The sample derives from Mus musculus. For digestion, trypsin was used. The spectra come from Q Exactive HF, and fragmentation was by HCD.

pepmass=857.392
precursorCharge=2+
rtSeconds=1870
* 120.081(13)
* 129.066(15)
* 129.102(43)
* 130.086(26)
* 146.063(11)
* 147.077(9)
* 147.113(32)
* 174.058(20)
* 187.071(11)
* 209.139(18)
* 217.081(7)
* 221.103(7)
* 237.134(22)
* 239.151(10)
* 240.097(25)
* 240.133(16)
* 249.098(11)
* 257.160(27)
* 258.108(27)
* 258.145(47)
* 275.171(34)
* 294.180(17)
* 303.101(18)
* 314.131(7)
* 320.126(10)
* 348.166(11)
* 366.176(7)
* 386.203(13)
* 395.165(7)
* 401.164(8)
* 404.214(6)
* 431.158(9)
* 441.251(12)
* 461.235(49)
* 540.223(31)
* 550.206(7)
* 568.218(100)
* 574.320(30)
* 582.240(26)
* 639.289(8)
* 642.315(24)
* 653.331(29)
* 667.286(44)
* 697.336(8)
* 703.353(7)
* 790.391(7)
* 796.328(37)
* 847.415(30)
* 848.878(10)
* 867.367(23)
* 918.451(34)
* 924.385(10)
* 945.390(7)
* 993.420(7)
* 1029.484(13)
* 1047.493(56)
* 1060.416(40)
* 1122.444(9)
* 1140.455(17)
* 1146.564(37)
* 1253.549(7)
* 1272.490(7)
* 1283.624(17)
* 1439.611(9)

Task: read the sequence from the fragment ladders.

Since the precursor at m/z 857.392 has charge 2+, its neutral mass is 1712.769 Da.

y ions in order from the C-terminus, measured from water plus a proton (19.018):
y1 147.113: +128.095 = K
y2 275.171: +128.058 = Q
y3 404.214: +129.043 = E
y4 461.235: +57.021 = G
y5 574.320: +113.085 = L/I
y7 790.391: +216.071 = maybe D + T, or E + S; order not shown
y8 847.415: +57.024 = G
y9 918.451: +71.036 = A
y10 1047.493: +129.042 = E
y11 1146.564: +99.071 = V
y12 1283.624: +137.060 = H
From the end of the y ladder to the whole peptide (MH+): 430.15 = a gap, left open

In the b series, reading runs from the N-terminus and begins at a proton (1.007):
b1 174.058: +173.051 = M with the terminal +42.01
b2 303.101: +129.043 = E
b3 431.158: +128.057 = Q
b4 568.218: +137.060 = H
b5 667.286: +99.068 = V
b6 796.328: +129.042 = E
b7 867.367: +71.039 = A
b8 924.385: +57.018 = G
b10 1140.455: +216.070 = maybe D + T, or E + S; order not shown
b11 1253.549: +113.094 = L/I
b ion 1439.611: +186.062 = maybe W, or A + D, or E + G; order not shown
Mass difference, last b ion to MH+ minus H2O: 256.16 = maybe K + Q; order not shown

Sequence with mass gaps: (ac)-MEQHVEAG{216.070}LGEQK. Read L as L or I.

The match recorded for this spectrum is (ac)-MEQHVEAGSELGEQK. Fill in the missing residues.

Gap 216.070 -> SE (216.075)
The whole peptide comes to 1712.768 Da, against 1712.769 measured.

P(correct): 0.99
What each peak is: internal-AG = 129.066 | y(1)-H2O = 129.102 | y(1)-NH3 = 130.086 | a(1) = 146.063 | y(1) = 147.113 | b(1) = 174.058 | internal-GE = 187.071 | internal-HV-CO = 209.139 | internal-SE = 217.081 | internal-HV = 237.134 | internal-EQ-H2O = 240.097 | y(2)-H2O = 257.160 | internal-EQ = 258.108 | y(2)-NH3 = 258.145 | y(2) = 275.171 | b(2) = 303.101 | internal-HVE-H2O = 348.166 | internal-HVE = 366.176 | y(3)-H2O = 386.203 | internal-EQH = 395.165 | y(3) = 404.214 | b(3) = 431.158 | y(4) = 461.235 | a(4) = 540.223 | b(4)-H2O = 550.206 | b(4) = 568.218 | y(5) = 574.320 | a(5) = 639.289 | y(12)++ = 642.315 | b(5) = 667.286 | y(13)-H2O++ = 697.336 | y(7) = 790.391 | b(6) = 796.328 | y(8) = 847.415 | precursor-NH3++ = 848.878 | b(7) = 867.367 | y(9) = 918.451 | b(8) = 924.385 | y(10)-H2O = 1029.484 | y(10) = 1047.493 | b(10)-H2O = 1122.444 | b(10) = 1140.455 | y(11) = 1146.564 | b(11) = 1253.549 | y(12) = 1283.624 | b(13) = 1439.611